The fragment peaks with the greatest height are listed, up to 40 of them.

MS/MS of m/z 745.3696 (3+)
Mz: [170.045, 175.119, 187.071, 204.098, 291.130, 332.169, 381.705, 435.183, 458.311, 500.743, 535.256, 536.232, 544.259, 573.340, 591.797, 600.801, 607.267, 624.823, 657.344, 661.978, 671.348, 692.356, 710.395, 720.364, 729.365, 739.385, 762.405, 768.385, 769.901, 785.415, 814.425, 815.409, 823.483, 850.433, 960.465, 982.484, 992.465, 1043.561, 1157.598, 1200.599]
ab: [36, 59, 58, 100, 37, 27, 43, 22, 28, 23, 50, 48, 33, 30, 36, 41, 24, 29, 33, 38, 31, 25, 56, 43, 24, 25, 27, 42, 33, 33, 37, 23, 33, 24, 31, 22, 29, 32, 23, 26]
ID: RKAEADSGNASLLGSVAATGSSGQ
How sure: 0.99
Modifications: none | Calculated mass: 2233.0935 Da | Mass error: -2.9 ppm | Backbone bonds with an ion: 12 of 23 | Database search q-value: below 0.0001 | Protein match: Amidohydrolase-related domain-containing protein (FRAAL3478, Q0RK38) | Location: 407-430
Fragment assignments:
  187.071 y2-NH3
  204.098 y2
  291.130 y3
  435.183 y5
  500.743 b10(2+)
  535.256 b11-H2O(2+)
  536.232 y6
  544.259 b11(2+)
  591.797 b12-H2O(2+)
  600.801 b12(2+)
  607.267 y7
  657.344 b13(2+)
  671.348 b6
  720.364 b15-H2O(2+)
  729.365 b15(2+)
  769.901 b16-H2O(2+)
  814.425 b17(2+)
  815.409 b8
  1200.599 b12

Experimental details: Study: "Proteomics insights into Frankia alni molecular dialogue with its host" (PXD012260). Sampled organism(s): Frankia alni ACN14a. Experimental condition: strain: ACN14a. Protease: trypsin. Spectra from Q Exactive.